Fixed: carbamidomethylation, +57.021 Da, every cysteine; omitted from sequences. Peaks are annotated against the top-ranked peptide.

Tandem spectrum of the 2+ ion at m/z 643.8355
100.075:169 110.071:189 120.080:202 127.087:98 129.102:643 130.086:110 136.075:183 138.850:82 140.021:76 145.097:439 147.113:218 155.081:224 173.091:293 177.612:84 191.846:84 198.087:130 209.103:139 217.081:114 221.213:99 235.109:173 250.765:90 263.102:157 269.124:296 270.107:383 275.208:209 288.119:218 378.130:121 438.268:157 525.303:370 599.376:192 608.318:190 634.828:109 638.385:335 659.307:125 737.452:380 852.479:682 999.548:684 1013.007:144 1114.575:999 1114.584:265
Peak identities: y1 147.113, y2 275.208, y3 438.268, y4 525.303, y5 638.385, y6 737.452, y7 852.479, y8 999.548, y9 1114.575, y10 2+ 608.318, b2 173.091, b3 288.119, y1-H2O 129.102, y1-NH3 130.086, b2-H2O 155.081, b3-H2O 270.107, a2 145.097, precursor-H2O 2+ 634.828, internal TD 217.081, internal DF-CO 235.109, internal DF 263.102, internal DFD 378.130, Imm-F 120.080, Imm-Y 136.075
Candidate peptides: {"ATDFDVLSYKK": 0.99}
Modified residues: none | Elemental formula: C59H91N13O19 | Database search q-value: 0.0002 | Measured neutral mass: 1285.656 Da | Order not shown by the fragments: none

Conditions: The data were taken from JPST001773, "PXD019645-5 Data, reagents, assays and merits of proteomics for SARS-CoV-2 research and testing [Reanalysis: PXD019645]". The enzyme used for digestion was trypsin. Measurements were performed with Orbitrap Fusion Lumos as the instrument.